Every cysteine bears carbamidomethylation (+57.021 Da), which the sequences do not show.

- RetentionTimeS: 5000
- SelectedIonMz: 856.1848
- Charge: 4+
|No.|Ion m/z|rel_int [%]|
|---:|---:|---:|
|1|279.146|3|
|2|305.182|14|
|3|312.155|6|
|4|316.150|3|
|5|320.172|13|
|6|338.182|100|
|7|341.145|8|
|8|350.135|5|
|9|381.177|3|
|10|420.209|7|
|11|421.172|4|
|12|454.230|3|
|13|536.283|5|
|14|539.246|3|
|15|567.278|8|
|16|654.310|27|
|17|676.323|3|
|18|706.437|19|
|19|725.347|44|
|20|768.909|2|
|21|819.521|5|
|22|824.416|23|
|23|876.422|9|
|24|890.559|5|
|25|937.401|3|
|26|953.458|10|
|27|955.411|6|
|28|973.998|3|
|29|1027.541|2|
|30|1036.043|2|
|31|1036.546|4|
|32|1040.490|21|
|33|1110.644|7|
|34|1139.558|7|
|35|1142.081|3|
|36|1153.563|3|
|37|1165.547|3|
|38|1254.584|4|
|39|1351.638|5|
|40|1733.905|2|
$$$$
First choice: SHLPTPQDLKEELRPESLPDVSEVASFDASK (prob. 0.90)
PTMs: none | Monoisotopic mass: 3420.7049 Da | Intensity explained: 84% | Cleavages seen: 14 of 30 | Measured neutral mass: 3420.710 Da
Fragment matches: 305.182 y3, 420.209 y4, 567.278 y5, 654.310 y6, 725.347 y7, 824.416 y8, 953.458 y9, 1040.490 y10, 1139.558 y11, 1254.584 y12, 1351.638 y13, 676.323 y13^2+, 338.182 b3, 536.283 b5, 876.422 b8, 1036.043 b18^2+, 1142.081 b20^2+, 320.172 b3-H2O, 1027.541 b18-NH3^2+, 312.155 internal PDV, 316.150 internal VSE, 341.145 internal PQD, 350.135 internal SFD, 421.172 internal ASFD, 454.230 internal PQDL, 539.246 internal PTPQD, 1036.546 b18^2+ 13C

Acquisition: Enzyme used for proteolysis: trypsin. The experiment used Q Exactive as its mass spectrometer.